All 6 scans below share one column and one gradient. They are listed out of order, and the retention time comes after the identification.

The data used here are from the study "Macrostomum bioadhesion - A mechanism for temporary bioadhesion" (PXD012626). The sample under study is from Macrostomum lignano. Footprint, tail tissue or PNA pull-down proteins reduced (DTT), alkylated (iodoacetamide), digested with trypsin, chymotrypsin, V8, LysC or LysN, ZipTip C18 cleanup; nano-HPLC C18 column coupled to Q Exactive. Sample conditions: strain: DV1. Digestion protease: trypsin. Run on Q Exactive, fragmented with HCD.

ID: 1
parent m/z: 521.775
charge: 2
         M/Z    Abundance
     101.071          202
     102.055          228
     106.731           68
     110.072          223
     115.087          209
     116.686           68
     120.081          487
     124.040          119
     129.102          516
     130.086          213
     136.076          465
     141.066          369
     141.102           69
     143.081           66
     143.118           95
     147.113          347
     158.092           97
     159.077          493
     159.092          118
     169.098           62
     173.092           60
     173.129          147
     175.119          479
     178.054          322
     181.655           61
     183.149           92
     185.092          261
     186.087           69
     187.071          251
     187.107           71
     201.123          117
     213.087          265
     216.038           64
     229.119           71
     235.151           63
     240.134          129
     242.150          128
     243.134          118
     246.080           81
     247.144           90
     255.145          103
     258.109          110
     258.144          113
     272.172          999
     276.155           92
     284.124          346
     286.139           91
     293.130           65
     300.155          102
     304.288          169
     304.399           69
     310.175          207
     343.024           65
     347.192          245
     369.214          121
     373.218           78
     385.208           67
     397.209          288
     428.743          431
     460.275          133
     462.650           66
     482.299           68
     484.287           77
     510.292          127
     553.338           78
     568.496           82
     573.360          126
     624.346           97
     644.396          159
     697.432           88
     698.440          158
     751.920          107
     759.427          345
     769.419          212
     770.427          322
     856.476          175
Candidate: GEPDALIAEK [0.99]
Marked peaks: 129.102 y1-H2O | 159.077 a2 | 428.743 y8++ | 147.113 y1 | 284.124 b3 | 759.427 y7 | 397.209 int. PDAL | 187.071 b2 | 347.192 y3 | 102.055 imm. E | 130.086 y1-NH3 | 856.476 y8 | 644.396 y6 | 460.275 y4 | 510.292 int. PDALI | 573.360 y5 | 258.144 y2-H2O | 300.155 int. DAL | 276.155 y2
RT: 27.9 min

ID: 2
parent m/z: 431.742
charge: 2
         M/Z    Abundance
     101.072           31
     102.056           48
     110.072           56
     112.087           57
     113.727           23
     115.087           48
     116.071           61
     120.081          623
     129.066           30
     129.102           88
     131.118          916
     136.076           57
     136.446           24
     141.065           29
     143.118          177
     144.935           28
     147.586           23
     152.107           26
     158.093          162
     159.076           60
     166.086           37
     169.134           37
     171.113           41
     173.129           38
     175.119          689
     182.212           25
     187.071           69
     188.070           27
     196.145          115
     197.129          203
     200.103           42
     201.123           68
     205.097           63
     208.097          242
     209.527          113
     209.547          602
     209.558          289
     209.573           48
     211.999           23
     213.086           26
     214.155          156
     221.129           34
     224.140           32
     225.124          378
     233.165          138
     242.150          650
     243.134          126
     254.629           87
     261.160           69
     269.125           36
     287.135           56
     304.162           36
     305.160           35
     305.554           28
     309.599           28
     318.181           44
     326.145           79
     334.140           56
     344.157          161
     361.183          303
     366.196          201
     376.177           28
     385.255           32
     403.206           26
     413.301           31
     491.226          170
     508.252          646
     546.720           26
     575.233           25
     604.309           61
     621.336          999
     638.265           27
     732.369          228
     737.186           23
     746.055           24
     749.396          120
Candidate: LQIFGER [0.99]
Marked peaks: 621.336 y5 | 175.119 y1 | 242.150 b2 | 508.252 y4 | 120.081 imm. F | 225.124 b2-NH3 | 361.183 y3 | 732.369 y6-NH3 | 366.196 y6-H2O++ | 491.226 y4-NH3 | 158.093 y1-NH3 | 344.157 y3-NH3 | 214.155 a2 | 233.165 int. IF-CO | 749.396 y6 | 254.629 y4++ | 261.160 int. IF | 187.071 int. GE | 205.097 int. FG | 604.309 y5-NH3 | 159.076 int. GE-CO | 112.087 imm. R-NH3 | 287.135 y2-NH3 | 334.140 int. FGE | 102.056 imm. E | 318.181 int. IFG | 304.162 y2 | 224.140 b2-H2O | 101.072 imm. Q
RT: 34.5 min

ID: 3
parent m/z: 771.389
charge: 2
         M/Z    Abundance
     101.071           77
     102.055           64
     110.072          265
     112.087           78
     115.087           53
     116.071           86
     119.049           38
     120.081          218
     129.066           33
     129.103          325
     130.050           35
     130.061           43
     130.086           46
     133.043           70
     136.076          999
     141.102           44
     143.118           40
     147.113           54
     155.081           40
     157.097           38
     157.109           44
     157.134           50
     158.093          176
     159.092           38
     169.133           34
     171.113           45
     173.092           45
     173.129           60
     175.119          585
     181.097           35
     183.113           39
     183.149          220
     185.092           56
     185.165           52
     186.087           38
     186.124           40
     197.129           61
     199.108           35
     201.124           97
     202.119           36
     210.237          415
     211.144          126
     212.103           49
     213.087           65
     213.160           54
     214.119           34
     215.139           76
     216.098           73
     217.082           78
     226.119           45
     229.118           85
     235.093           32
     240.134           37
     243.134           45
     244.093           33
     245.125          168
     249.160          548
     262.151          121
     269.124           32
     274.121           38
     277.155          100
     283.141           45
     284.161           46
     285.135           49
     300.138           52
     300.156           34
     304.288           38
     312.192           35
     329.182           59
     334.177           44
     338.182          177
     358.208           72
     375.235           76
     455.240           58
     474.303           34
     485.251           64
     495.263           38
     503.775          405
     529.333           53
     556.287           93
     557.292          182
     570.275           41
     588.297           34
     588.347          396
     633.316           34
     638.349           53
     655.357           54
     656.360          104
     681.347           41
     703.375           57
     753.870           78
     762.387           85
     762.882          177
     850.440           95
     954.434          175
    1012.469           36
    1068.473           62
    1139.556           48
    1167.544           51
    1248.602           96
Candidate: YLGSDRFDNVLSR [0.99]
Marked peaks: 136.076 imm. Y | 175.119 y1 | 249.160 a2 | 503.775 y8++ | 588.347 y5 | 120.081 imm. F | 762.882 prec-NH3++ | 158.093 y1-NH3 | 954.434 b8 | 245.125 y2-NH3 | 262.151 y2 | 277.155 b2 | 201.124 int. LS | 1248.602 y11-NH3 | 850.440 y7 | 762.387 prec-H2O++ | 112.087 imm. R-NH3 | 375.235 y3 | 358.208 y3-NH3 | 1068.473 b9 | 173.129 int. LS-CO | 703.375 y6 | 213.160 int. VL | 185.165 int. VL-CO | 1167.544 b10 | 1139.556 a10 | 171.113 int. LG | 157.109 y1-H2O | 334.177 b3 | 681.347 y12-NH3++ | 186.124 int. NV-CO | 143.118 int. LG-CO | 183.113 int. LS-H2O | 495.263 y8-NH3++ | 633.316 y11++ | 214.119 int. NV | 474.303 y4
RT: 35.7 min

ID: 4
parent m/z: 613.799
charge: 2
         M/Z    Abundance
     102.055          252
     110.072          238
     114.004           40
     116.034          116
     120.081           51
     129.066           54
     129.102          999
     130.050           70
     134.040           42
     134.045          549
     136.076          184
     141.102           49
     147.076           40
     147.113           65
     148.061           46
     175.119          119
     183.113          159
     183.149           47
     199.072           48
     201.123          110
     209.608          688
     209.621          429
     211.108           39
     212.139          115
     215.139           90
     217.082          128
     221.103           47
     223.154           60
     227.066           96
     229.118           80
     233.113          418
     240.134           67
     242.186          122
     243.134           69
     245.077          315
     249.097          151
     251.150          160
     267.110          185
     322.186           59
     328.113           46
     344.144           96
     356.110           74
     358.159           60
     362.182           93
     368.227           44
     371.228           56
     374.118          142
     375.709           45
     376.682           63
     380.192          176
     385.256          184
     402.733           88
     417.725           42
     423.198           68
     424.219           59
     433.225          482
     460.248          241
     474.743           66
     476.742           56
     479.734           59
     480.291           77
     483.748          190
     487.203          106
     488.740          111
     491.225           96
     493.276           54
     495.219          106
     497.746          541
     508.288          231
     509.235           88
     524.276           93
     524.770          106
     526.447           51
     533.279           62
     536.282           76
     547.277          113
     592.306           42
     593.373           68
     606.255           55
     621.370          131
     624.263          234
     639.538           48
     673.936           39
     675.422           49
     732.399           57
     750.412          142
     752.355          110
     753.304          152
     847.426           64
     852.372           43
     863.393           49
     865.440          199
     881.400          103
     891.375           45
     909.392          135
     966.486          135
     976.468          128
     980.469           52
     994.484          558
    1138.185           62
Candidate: LKEHLEDEVD [0.98]
Marked peaks: 994.484 b8 | 134.045 y1 | 497.746 b8++ | 433.225 b7++ | 233.113 y2 | 102.055 imm. E | 110.072 imm. H | 508.288 b4 | 865.440 b7 | 380.192 int. EHL | 750.412 b6 | 374.118 int. EDE | 966.486 a8 | 621.370 b5 | 976.468 b8-H2O | 242.186 b2 | 116.034 y1-H2O | 547.277 b9++ | 488.740 b8-H2O++ | 487.203 int. LEDE | 495.219 int. HLED | 344.144 y3-H2O | 362.182 int. EHL-H2O | 509.235 int. EHLE | 480.291 a4 | 356.110 int. EDE-H2O | 593.373 a5 | 847.426 b7-H2O | 358.159 int. LED | 424.219 b7-H2O++ | 732.399 b6-H2O | 371.228 b3 | 375.709 b6++
RT: 23.0 min

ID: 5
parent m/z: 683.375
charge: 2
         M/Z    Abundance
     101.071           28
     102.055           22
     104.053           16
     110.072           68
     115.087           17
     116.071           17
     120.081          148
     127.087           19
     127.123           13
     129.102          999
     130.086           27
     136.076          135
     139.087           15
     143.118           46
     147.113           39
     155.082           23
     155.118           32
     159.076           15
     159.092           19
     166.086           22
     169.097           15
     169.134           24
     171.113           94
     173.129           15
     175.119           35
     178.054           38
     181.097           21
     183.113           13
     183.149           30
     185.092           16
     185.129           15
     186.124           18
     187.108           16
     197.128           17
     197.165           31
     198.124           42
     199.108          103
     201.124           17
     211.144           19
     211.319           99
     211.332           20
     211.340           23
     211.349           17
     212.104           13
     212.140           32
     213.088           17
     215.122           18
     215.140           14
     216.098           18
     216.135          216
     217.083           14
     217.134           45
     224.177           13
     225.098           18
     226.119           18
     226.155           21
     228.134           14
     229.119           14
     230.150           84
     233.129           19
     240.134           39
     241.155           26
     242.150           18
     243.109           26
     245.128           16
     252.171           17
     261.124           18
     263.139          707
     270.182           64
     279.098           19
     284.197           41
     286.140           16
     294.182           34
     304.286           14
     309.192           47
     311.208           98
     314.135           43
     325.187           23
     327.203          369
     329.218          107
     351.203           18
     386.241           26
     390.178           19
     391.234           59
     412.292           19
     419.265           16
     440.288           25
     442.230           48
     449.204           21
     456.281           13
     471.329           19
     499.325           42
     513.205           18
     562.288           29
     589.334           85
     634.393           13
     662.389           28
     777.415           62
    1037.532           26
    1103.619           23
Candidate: SKLGLYDPTKPF [0.99]
Marked peaks: 263.139 y2 | 327.203 int. PTK | 216.135 b2 | 120.081 imm. F | 136.076 imm. Y | 329.218 b3 | 199.108 b2-NH3 | 311.208 b3-H2O | 589.334 y5 | 777.415 b7 | 391.234 y3 | 442.230 int. DPTK | 309.192 int. PTK-H2O | 314.135 int. DPT | 499.325 b5 | 198.124 b2-H2O | 284.197 int. LGL | 662.389 b6 | 386.241 b4 | 1037.532 y9 | 1103.619 b10 | 166.086 y1 | 449.204 int. GLYD | 412.292 int. KLGL | 471.329 a5 | 245.128 y2-H2O | 634.393 a6
RT: 38.0 min

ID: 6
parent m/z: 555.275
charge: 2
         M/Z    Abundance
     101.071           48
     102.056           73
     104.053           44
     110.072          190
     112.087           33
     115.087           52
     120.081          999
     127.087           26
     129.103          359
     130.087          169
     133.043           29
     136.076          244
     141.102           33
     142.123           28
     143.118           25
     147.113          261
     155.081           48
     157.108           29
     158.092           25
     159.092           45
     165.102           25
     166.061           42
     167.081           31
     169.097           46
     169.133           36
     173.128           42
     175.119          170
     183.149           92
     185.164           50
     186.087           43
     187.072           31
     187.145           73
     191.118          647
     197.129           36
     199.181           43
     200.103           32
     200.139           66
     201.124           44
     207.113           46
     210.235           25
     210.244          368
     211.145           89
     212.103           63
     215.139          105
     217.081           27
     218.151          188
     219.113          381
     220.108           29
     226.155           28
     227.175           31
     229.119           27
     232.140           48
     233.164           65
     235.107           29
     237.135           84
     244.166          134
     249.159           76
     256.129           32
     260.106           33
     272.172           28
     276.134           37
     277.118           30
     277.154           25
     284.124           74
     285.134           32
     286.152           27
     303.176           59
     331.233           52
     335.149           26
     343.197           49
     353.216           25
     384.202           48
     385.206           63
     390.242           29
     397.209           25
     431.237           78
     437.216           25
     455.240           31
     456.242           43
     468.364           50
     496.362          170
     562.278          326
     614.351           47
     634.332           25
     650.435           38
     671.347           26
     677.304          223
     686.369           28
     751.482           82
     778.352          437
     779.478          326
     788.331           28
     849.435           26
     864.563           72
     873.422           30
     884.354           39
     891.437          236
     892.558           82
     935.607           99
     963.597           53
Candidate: AFLTDMQAGR [0.99]
Marked peaks: 120.081 imm. F | 191.118 a2 | 778.352 y7 | 219.113 b2 | 562.278 y5 | 891.437 y8 | 677.304 y6 | 175.119 y1 | 431.237 y4 | 303.176 y3 | 101.071 imm. Q | 232.140 y2 | 104.053 imm. M | 112.087 imm. R-NH3 | 873.422 y8-H2O | 157.108 y1-H2O | 286.152 y3-NH3 | 437.216 y8-H2O++ | 158.092 y1-NH3
RT: 34.1 min